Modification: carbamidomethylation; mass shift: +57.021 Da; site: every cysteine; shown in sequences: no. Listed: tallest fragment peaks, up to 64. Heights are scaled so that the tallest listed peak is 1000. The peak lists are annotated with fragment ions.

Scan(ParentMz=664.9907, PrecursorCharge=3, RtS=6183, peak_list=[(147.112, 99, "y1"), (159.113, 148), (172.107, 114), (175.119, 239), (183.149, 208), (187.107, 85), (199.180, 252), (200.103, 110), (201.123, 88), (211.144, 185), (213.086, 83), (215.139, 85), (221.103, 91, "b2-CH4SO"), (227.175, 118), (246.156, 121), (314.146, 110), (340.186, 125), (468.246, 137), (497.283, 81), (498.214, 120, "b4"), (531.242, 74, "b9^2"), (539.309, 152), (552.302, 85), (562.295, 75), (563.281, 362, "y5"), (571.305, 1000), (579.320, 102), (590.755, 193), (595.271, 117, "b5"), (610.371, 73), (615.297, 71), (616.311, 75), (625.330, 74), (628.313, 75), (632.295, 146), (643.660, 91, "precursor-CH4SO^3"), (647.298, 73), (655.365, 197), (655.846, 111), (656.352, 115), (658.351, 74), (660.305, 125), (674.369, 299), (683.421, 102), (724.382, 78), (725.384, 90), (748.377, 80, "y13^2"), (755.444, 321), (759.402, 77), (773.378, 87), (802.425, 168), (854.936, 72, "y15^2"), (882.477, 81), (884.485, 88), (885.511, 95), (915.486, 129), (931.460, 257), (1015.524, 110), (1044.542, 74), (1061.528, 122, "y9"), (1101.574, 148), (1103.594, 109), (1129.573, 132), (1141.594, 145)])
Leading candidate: M[Oxidation]HVNPSHLEQLQPGFDK, 90%
PTMs: oxidation on M1; Chemical formula: C87H133N25O27S; Precursor mass error: -1.0 ppm; Intensity explained: 14%; Backbone bonds with an ion: 7 of 16; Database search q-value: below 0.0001; Stretches of unproven order: M1-H2, V3-N4, S6-L8, Q10-Q12, P13-D16

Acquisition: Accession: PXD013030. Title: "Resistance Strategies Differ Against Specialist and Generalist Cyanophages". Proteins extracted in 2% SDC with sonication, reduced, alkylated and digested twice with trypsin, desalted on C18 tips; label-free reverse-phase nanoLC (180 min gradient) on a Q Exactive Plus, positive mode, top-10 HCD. The digestion used trypsin. The peptide ions were fragmented by HCD.